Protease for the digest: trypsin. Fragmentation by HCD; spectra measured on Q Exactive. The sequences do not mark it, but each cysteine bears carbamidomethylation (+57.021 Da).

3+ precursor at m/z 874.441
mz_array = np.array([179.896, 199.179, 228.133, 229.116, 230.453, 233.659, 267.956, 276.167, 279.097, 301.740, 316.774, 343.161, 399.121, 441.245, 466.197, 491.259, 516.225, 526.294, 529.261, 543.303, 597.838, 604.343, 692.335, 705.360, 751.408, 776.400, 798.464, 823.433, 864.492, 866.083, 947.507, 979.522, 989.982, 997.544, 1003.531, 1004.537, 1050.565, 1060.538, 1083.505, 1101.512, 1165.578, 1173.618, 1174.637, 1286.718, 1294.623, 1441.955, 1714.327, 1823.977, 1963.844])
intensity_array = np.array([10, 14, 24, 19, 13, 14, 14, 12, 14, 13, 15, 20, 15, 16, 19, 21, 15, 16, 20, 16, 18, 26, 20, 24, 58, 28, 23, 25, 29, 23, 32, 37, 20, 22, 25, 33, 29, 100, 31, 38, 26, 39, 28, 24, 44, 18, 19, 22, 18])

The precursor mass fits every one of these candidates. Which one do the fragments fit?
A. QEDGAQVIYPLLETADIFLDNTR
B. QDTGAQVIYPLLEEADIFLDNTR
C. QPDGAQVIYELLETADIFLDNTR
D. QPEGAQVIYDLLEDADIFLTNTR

D

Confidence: 0.99
Ion assignments: y2 276.167; b5-17 466.197; y4 491.259; y5 604.343; b7-18 692.335; y6 751.408; b8 823.433; y7 864.492; y8 979.522; y9 1050.565; b10-18 1083.505; b10 1101.512; y10 1165.578; y11 1294.623